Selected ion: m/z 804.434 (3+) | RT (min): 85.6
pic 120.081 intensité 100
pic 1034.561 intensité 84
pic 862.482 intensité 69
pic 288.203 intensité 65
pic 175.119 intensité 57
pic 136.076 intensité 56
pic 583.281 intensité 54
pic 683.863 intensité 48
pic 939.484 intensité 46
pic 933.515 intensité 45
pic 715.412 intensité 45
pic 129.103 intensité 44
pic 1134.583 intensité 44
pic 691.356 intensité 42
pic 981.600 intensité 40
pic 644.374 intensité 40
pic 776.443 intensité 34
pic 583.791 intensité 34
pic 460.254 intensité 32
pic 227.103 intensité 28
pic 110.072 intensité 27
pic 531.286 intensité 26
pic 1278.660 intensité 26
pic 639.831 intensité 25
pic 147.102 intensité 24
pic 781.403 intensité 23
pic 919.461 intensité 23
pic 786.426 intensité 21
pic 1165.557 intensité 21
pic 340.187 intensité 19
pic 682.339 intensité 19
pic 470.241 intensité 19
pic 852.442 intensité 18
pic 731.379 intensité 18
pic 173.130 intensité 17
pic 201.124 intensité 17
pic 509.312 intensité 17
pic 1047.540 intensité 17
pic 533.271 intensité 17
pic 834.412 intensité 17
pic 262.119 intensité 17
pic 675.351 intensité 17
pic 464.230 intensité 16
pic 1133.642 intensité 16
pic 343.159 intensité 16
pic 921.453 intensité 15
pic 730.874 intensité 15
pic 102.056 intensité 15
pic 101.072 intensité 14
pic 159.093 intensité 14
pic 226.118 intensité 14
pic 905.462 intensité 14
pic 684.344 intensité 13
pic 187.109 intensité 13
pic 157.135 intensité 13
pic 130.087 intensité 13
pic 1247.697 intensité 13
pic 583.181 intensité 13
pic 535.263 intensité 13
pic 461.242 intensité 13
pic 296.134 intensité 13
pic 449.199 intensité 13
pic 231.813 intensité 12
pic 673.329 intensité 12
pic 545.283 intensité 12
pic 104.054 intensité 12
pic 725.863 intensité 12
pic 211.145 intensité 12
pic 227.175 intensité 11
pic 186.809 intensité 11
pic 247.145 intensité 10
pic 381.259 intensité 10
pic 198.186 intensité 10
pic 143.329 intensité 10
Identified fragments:
mz,ion
101.072,Q immonium
102.056,E immonium
110.072,H immonium
120.081,F immonium
173.130,internal VT-CO
175.119,y(1)
201.124,internal VT
226.118,b(2)
227.103,internal PE
247.145,internal FV
288.203,y(2)
340.187,internal PEL
460.254,y(4)
464.230,b(4)
470.241,b(9)++
531.286,y(5)
535.263,b(5)
583.281,b(11)++
639.831,b(12)++
644.374,y(6)
682.339,b(6)
715.412,y(7)
730.874,b(14)-H2O++
731.379,b(14)-NH3++
781.403,b(7)
834.412,b(8)-H2O
852.442,b(8)
862.482,y(8)
921.453,b(9)-H2O
933.515,y(9)
939.484,b(9)
1034.561,y(10)
1133.642,y(11)
1165.557,b(11)
1278.660,b(12)
Peptide call: PQTHAFVASPELVTAFAIAGDLR - 0.99
Elemental formula: C110H171N29O32
Theoretical neutral mass: 2410.2645 Da
Explained intensity: 58%
From protein: Aconitate hydratase, mitochondrial (ACO1, P19414)
Location: 481-503
Organism: Saccharomyces cerevisiae
Peptide ends: one end was not made by the enzyme
Order not shown by the fragments: P1-Q2, T3-H4, P10-E11, G20-D21

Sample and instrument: The sample under study is from Saccharomyces cerevisiae. Recorded for this sample: material: mitochondria; genotype: wild type; method: Orbitrap Exploris 480, DDA positive mode. Proteins were cut into peptides with trypsin. Note that fragmentation was by HCD.